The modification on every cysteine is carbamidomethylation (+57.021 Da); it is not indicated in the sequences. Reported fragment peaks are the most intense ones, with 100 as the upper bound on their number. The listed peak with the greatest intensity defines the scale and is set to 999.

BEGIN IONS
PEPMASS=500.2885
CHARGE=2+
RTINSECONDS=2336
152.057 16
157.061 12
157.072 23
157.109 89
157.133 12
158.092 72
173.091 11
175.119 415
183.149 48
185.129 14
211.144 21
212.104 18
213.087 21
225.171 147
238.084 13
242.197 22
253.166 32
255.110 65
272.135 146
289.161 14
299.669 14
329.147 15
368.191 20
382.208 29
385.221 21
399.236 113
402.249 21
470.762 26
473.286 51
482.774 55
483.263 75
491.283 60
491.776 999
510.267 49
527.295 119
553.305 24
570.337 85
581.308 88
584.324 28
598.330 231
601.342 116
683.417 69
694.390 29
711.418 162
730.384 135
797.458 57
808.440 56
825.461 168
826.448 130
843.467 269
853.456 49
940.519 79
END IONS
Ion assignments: 491.776 (parent-NH3^2); 175.119 (y1); 843.467 (y7); 598.330 (b5); 825.461 (b7); 711.418 (b6); 272.135 (y2-NH3); 730.384 (y6); 826.448 (y7-NH3); 527.295 (b4); 601.342 (y5); 399.236 (b3); 157.109 (y1-H2O); 581.308 (b5-NH3); 570.337 (a5); 158.092 (y1-NH3); 683.417 (a6); 491.283 (parent-H2O^2); 797.458 (a7); 808.440 (b7-NH3); 473.286 (y4); 510.267 (b4-NH3); 253.166 (b2-NH3); 694.390 (b6-NH3); 382.208 (b3-NH3); 584.324 (y5-NH3); 242.197 (a2); 402.249 (y3); 385.221 (y3-NH3); 329.147 (internal EQA); 299.669 (b5^2); 289.161 (y2); 185.129 (internal AL); 157.133 (internal AL-CO)
Match: RLEQALNR
Conf.: near certain
Close rivals: -
PTMs: none; Formula: C41H74N16O13; Calculated monoisotopic mass: 998.5621 Da; Mass error: +0.3 ppm; Share of listed intensity explained: 84%; Bond coverage: 7 of 7; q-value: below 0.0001; Protein's organism: Ruegeria pomeroyi

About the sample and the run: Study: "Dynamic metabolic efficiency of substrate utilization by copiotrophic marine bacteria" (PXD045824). The study's record names Alteromonas macleodii and Ruegeria pomeroyi DSS-3. The sample: strain: DSS-3; material: cells; medium: acetate. Digestion enzyme: trypsin. MS instrument: Orbitrap Fusion.